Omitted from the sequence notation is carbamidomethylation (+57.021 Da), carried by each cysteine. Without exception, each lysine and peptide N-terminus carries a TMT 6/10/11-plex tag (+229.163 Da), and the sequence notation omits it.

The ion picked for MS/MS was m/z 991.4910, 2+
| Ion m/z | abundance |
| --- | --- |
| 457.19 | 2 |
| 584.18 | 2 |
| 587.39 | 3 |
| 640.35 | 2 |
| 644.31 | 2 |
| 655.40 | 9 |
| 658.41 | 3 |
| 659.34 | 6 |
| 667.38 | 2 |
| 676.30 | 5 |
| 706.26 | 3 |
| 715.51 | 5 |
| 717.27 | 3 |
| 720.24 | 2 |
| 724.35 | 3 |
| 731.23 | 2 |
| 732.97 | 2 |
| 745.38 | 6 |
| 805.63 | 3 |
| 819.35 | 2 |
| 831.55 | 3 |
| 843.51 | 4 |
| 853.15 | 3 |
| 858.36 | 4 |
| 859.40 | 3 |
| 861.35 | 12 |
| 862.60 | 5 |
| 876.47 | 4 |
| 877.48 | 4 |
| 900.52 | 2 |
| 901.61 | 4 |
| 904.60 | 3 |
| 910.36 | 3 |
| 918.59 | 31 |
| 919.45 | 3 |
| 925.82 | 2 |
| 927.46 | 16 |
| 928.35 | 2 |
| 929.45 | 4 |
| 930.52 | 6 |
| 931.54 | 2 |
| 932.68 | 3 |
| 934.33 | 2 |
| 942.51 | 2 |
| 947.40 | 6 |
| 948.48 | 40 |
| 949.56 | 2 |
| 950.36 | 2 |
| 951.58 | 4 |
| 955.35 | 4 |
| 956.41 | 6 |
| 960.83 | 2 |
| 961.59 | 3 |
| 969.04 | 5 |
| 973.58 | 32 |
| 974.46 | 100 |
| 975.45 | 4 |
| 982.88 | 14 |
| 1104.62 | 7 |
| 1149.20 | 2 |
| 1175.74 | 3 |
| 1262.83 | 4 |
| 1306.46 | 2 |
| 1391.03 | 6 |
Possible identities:
* KQAGSSSASQGCNNQ - very high, 99%
PTMs: only the fixed ones
Chemical formula: C72[13C]8H134N24[15N]2O30S
Precursor mass error: -0.7 ppm
Share of listed intensity explained: 19%
Bond coverage: 8 of 14
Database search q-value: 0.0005
From protein: MAP kinase-activated protein kinase 3 (MAPKAPK3, Q16644)
Residues: 368-382
Organism: Homo sapiens
Fragment ions: 918.59 = b(14)^2; 861.35 = y(8)-NH3; 1104.62 = b(7); 930.52 = b(5); 947.40 = y(9)-H2O; 715.51 = b(2); 1262.83 = b(9); 843.51 = b(4); 587.39 = b(1); 1175.74 = b(8); 931.54 = b(5) iso1; 720.24 = y(6)

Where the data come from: Organism(s): Homo sapiens. Sample conditions: fraction: 2. Proteins were cut into peptides with trypsin. Which instrument and fragmentation? Orbitrap Fusion Lumos and CID. Low-resolution MS/MS; allow 0.5 m/z on fragment masses.